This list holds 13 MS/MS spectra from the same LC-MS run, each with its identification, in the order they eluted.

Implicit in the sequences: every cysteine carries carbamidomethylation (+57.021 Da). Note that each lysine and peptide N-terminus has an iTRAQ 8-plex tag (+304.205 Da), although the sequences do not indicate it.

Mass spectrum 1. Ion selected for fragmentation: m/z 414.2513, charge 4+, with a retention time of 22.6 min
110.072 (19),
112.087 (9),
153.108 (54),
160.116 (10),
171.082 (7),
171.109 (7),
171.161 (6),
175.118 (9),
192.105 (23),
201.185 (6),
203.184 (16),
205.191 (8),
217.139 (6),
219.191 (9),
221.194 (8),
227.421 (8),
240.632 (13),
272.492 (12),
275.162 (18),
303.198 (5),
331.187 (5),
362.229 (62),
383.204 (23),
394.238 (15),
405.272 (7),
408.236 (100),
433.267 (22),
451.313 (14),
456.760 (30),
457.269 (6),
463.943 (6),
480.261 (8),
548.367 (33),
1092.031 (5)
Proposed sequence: GAPERPPPPK
Estimated probability: 99%
Ion assignments:
imm R-NH3	112.087
b1	362.229
a2	405.272
b5++	408.236
b2	433.267
y1	451.313
b6++	456.760
y2	548.367

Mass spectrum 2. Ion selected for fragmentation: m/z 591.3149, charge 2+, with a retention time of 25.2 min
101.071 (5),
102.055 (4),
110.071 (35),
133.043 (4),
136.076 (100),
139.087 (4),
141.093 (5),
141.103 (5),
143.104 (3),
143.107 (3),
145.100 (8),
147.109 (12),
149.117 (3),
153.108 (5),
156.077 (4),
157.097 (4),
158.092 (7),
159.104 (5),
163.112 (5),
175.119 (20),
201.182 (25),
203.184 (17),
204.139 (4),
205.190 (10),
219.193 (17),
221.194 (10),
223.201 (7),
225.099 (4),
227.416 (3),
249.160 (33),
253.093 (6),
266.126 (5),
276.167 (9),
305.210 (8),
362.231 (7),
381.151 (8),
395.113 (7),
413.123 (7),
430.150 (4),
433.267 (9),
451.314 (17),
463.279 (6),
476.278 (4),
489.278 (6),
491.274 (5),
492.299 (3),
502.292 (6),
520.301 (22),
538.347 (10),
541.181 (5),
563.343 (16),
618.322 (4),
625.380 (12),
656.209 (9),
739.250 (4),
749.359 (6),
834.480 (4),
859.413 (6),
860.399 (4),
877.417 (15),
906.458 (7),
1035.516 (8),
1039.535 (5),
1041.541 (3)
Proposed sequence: QMENSLR
Estimated probability: 90%
Ion assignments:
imm Q	101.071
imm E	102.055
y1-NH3	158.092
y1	175.119
tag ion	305.210
b1	433.267
y4	489.278
y5	618.322
y6	749.359

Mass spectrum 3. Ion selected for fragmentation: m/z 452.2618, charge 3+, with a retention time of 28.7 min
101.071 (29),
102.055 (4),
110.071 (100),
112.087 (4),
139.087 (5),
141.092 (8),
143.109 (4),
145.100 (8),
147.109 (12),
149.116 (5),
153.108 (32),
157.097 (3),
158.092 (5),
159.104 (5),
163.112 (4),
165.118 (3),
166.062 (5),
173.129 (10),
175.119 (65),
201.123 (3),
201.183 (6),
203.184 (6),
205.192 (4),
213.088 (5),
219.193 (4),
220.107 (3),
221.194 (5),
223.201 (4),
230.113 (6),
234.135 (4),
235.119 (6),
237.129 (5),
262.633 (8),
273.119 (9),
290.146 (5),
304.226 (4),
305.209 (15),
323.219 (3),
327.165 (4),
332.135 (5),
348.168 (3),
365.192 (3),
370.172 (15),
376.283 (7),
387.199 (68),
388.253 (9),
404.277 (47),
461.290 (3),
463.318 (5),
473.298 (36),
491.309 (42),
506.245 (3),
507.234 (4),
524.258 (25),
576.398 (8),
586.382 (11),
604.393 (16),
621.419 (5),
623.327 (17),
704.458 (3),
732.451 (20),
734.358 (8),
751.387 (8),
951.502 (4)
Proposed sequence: VSLQVHPDR
Estimated probability: 99%
Ion assignments:
imm Q	101.071
imm H	110.071
imm R-NH3	112.087
y1-NH3	158.092
internal SL-CO	173.129
y1	175.119
internal SL	201.123
internal PD	213.088
internal HP	235.119
y4++	262.633
y2-NH3	273.119
y2	290.146
internal QVH	365.192
y3-NH3	370.172
a1	376.283
y3	387.199
b1	404.277
a2	463.318
b2-H2O	473.298
b2	491.309
y4-H2O	506.245
y4-NH3	507.234
y4	524.258
a3	576.398
b3-H2O	586.382
b3	604.393
y5	623.327
a4	704.458
b4	732.451
y6-NH3	734.358
y6	751.387
y8	951.502

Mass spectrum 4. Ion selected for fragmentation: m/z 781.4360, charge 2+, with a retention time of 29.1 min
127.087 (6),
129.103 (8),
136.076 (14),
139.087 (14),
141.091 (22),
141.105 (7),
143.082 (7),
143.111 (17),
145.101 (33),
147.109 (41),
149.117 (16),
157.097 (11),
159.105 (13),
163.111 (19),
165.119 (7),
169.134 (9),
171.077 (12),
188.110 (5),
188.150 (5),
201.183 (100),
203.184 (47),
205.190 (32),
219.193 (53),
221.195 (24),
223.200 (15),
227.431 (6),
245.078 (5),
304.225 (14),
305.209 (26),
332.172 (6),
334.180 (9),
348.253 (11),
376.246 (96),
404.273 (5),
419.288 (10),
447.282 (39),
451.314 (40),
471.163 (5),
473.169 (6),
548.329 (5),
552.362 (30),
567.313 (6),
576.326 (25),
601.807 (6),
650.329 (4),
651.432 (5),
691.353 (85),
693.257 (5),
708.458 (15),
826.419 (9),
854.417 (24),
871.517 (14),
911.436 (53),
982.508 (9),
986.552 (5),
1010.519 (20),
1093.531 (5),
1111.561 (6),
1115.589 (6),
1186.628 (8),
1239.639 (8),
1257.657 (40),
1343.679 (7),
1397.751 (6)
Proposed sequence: AAEDYGVTK
Estimated probability: 99%
Ion assignments:
internal GV-CO	129.103
imm Y	136.076
internal GV	157.097
internal ED	245.078
tag ion	305.209
a1	348.253
b1	376.246
a2	419.288
b2	447.282
y1	451.314
a3	548.329
y2	552.362
b3	576.326
y3	651.432
b4	691.353
y4	708.458
a5	826.419
b5	854.417
y5	871.517
b6	911.436
a7	982.508
y6	986.552
b7	1010.519
b8-H2O	1093.531
b8	1111.561
y7	1115.589
y8	1186.628

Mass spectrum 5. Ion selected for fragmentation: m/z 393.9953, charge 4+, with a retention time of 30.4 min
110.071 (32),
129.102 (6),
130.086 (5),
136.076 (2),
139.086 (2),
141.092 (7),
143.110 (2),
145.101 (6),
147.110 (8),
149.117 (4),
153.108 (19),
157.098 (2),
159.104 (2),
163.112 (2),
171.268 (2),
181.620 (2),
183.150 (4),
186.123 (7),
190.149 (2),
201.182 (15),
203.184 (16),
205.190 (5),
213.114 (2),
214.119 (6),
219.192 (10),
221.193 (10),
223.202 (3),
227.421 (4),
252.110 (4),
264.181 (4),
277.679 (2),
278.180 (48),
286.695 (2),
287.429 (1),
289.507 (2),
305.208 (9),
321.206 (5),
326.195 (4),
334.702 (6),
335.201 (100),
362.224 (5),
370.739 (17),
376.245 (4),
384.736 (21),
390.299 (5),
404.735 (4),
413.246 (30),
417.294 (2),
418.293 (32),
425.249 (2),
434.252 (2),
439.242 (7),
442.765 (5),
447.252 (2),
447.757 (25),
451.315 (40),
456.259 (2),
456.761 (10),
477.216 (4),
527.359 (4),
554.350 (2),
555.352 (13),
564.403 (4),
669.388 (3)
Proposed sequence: IHNVGSPLK
Estimated probability: 99%
Ion assignments:
imm H	110.071
internal VG-CO	129.102
internal VG	157.098
internal NV-CO	186.123
internal NV	214.119
b2++	278.180
tag ion	305.208
b3-H2O++	326.195
b3++	335.201
b4++	384.736
a1	390.299
b5-NH3++	404.735
b5++	413.246
b1	418.293
b6-H2O++	447.757
y1	451.315
b6++	456.761
a2	527.359
b2	555.352
y2	564.403
b3	669.388

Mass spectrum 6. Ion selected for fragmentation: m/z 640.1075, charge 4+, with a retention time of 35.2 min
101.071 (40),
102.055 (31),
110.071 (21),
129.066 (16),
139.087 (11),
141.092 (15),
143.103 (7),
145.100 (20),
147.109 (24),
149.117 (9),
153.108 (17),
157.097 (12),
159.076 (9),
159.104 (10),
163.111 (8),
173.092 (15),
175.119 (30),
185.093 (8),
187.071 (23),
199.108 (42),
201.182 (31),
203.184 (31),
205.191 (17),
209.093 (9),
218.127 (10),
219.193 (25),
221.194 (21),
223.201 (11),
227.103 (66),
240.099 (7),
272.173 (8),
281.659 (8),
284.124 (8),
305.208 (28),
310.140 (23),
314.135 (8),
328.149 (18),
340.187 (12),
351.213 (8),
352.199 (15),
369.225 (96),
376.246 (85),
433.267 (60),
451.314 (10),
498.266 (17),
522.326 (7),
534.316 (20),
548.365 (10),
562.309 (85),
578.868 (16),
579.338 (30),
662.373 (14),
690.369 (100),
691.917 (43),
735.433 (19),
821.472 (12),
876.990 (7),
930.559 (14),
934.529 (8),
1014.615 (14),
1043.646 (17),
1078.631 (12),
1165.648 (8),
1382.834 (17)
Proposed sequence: AGEQPETASPELLKEPPR
Estimated probability: 99%
Ion assignments:
imm Q	101.071
imm E	102.055
internal SP-CO	157.097
internal AS	159.076
internal TA	173.092
y1	175.119
internal SP	185.093
internal GE	187.071
internal PE-CO	199.108
internal PE-H2O	209.093
internal PE	227.103
y2	272.173
internal PET-H2O	310.140
internal SPE	314.135
internal PET	328.149
internal PEL	340.187
y3-H2O	351.213
y3-NH3	352.199
y3	369.225
b1	376.246
b2	433.267
y4	498.266
y6++	522.326
a3	534.316
b3	562.309
y7++	578.868
a4	662.373
b4	690.369
y9++	691.917
y10++	735.433
y12++	821.472
y13-H2O++	876.990
y5	930.559
y14++	934.529
internal PELLKE	1014.615
y6	1043.646
y9	1382.834

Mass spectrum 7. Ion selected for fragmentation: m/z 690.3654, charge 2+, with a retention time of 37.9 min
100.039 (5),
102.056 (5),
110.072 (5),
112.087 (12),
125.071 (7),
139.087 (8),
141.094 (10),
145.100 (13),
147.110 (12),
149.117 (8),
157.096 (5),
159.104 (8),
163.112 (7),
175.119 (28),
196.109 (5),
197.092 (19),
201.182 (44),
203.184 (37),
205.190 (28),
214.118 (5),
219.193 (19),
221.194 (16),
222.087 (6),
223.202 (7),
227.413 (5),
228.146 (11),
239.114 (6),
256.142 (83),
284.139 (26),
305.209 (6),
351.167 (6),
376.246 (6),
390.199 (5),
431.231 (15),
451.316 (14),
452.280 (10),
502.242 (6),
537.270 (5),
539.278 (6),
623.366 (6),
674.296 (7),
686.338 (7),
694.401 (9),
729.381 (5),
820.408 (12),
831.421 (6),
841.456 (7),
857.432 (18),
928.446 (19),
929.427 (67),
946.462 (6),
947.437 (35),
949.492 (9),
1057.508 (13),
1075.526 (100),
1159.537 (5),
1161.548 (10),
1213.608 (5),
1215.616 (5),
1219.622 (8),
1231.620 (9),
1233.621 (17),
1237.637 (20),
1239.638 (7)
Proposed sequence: SM[Oxidation]FAGDK
Estimated probability: 90%
Ion assignments:
tag ion	305.209
y1	451.316
b2	539.278
y3	623.366
b3	686.338
y4	694.401
b6	929.427

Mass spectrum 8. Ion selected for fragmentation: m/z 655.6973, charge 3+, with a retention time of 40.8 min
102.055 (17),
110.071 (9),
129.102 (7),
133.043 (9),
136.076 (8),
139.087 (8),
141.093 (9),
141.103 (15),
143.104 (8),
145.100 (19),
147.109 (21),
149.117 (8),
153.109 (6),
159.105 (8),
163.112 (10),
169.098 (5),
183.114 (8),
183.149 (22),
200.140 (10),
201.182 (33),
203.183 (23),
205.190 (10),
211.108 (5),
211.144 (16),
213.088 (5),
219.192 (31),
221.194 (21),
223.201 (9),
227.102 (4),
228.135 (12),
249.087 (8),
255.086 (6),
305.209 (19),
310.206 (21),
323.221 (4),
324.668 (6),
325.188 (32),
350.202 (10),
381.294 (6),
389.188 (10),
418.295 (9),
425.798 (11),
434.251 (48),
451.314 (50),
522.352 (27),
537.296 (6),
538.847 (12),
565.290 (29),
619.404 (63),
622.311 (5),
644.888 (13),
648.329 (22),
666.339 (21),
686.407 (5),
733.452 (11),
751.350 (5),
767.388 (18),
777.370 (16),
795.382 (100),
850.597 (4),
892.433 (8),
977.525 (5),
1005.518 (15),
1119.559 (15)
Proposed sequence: EMTEPLNLNPAK
Estimated probability: 99%
Ion assignments:
imm E	102.055
internal PA-CO	141.103
internal PA	169.098
internal PL-CO	183.149
internal LN-CO	200.140
internal PL	211.144
internal EP	227.102
internal LN	228.135
tag ion	305.209
y3++	310.206
b1	434.251
y1	451.314
y2	522.352
a2	537.296
b2	565.290
y3	619.404
b3-H2O	648.329
b3	666.339
y4	733.452
a4	767.388
b4-H2O	777.370
b4	795.382
b5	892.433
a6	977.525
b6	1005.518
b7	1119.559

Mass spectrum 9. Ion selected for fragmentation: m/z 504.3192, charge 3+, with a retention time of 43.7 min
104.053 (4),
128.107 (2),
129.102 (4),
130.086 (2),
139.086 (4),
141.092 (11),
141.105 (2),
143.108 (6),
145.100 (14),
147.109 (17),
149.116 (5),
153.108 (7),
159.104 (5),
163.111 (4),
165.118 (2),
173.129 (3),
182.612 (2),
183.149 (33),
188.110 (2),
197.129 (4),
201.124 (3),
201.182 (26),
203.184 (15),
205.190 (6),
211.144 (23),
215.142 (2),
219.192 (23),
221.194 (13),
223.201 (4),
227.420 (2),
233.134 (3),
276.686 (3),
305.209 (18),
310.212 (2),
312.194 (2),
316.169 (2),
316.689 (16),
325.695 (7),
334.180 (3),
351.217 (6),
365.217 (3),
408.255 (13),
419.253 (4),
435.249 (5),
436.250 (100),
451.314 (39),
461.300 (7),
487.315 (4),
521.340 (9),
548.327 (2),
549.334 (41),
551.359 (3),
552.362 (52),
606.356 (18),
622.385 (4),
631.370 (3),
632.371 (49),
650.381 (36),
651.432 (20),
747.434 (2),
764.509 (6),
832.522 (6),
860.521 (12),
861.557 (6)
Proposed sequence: MITPLVTK
Estimated probability: 99%
Ion assignments:
imm M	104.053
internal VT-CO	173.129
internal PL-CO	183.149
internal VT	201.124
internal PL	211.144
y2++	276.686
tag ion	305.209
internal PLV	310.212
a1	408.255
b1	436.250
y1	451.314
a2	521.340
b2	549.334
y2	552.362
a3	622.385
b3-H2O	632.371
b3	650.381
y3	651.432
b4	747.434
y4	764.509
a5	832.522
b5	860.521
y5	861.557

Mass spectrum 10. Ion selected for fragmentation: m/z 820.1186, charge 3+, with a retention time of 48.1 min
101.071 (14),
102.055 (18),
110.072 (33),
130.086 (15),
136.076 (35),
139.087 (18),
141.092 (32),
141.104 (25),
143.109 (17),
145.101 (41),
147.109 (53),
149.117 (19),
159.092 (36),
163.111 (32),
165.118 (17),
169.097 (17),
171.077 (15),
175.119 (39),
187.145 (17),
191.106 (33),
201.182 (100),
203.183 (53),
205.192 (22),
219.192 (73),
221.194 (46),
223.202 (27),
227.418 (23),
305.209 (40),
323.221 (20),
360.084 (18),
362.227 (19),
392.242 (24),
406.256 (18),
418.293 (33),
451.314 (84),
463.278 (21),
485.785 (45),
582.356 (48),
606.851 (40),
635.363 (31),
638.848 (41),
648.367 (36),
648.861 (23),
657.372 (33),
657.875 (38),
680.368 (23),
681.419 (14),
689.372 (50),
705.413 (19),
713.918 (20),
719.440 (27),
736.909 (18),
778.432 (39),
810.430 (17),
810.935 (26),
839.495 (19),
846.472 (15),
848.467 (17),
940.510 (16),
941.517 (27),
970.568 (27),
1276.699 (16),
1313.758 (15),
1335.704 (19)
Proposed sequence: TIRPM[Oxidation]DIETIEASVMK
Estimated probability: 90%
Ion assignments:
imm E	102.055
tag ion	305.209
b1	406.256
y1	451.314
y2	582.356
b8++	638.848
b9-H2O++	680.368
y3	681.419
b9++	689.372
b10-H2O++	736.909
b11++	810.430
b11++ isotope	810.935
y5	839.495
b8	1276.699

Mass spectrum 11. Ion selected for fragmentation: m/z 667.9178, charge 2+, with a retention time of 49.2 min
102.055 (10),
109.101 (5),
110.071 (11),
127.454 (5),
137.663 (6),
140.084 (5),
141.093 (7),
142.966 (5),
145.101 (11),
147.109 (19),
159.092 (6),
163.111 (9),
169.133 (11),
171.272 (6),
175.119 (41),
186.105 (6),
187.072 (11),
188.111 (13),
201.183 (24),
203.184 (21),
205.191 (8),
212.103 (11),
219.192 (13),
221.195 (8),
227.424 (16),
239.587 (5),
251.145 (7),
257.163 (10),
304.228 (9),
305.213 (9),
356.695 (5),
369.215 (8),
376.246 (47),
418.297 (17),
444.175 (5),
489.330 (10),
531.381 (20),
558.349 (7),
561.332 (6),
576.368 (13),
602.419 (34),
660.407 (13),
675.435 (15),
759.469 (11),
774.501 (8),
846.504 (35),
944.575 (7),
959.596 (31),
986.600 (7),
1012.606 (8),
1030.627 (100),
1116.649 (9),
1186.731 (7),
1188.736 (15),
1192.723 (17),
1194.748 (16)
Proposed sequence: ALSVVSTVVR
Estimated probability: 99%
Ion assignments:
y1	175.119
y2-NH3	257.163
tag ion	305.213
b1	376.246
b2	489.330
b3-H2O	558.349
y5	561.332
b3	576.368
y6	660.407
b4	675.435
y7	759.469
b5	774.501
y8	846.504
b7-H2O	944.575
y9	959.596

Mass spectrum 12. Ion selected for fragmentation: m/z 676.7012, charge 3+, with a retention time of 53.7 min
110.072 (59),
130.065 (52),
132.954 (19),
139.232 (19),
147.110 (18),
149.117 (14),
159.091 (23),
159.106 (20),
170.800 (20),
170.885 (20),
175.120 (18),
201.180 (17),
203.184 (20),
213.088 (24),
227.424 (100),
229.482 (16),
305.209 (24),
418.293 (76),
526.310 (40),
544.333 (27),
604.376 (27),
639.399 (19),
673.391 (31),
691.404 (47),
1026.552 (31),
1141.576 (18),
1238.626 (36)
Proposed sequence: LWSVPDCNLLHTLR
Estimated probability: 99%
Ion assignments:
imm H	110.072
imm W	159.091
y1	175.120
internal PD	213.088
b1	418.293
y4	526.310
b2	604.376
y5	639.399
b3-H2O	673.391
b3	691.404
y8	1026.552
y9	1141.576
y10	1238.626

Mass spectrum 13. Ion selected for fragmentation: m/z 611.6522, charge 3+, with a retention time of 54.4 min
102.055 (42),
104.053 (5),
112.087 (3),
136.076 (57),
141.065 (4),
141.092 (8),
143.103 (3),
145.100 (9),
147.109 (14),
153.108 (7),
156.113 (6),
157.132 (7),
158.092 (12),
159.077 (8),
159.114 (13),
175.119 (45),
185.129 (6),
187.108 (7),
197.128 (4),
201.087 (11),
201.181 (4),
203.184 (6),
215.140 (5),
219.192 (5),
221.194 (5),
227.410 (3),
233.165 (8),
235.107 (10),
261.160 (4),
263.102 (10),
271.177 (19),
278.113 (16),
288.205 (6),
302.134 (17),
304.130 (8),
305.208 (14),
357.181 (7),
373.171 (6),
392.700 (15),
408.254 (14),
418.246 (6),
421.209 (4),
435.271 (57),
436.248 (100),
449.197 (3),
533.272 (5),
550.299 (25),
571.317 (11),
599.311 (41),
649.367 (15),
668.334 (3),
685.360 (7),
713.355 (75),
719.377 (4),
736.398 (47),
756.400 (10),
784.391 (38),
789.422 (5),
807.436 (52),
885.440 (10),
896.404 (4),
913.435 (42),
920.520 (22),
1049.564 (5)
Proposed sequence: MYNAELASVDFLR
Estimated probability: 99%
Ion assignments:
imm E	102.055
imm M	104.053
imm R-NH3	112.087
imm Y	136.076
internal AS-H2O	141.065
internal LA-CO	157.132
y1-NH3	158.092
internal AS	159.077
internal SV-CO	159.114
y1	175.119
internal LA	185.129
internal SV	187.108
internal AE	201.087
internal FL-CO	233.165
internal DF-CO	235.107
internal FL	261.160
internal DF	263.102
y2-NH3	271.177
internal YN	278.113
y2	288.205
internal SVD	302.134
internal ASVD	373.171
a1	408.254
y3-NH3	418.246
y3	435.271
b1	436.248
y4-NH3	533.272
y4	550.299
a2	571.317
b2	599.311
y5	649.367
a3	685.360
b3	713.355
y6-NH3	719.377
y6	736.398
a4	756.400
b4	784.391
y7-H2O	789.422
y7	807.436
a5	885.440
b5-NH3	896.404
b5	913.435
y8	920.520
y9	1049.564

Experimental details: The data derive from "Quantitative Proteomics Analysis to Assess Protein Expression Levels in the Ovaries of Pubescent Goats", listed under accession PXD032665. The sample under study is from Capra hircus. Ovarian proteins extracted, trypsin digested, iTRAQ labelled and pooled; Easy-nLC 1200 C18 nano-LC (60 min gradient) coupled to Orbitrap Exploris 480, nano-ESI positive, data-dependent acquisition with HCD. Experimental condition: strain: Anhui white goat; material: ovary; itraq mix: prepubertal and pubertal ovaries. Protease: trypsin.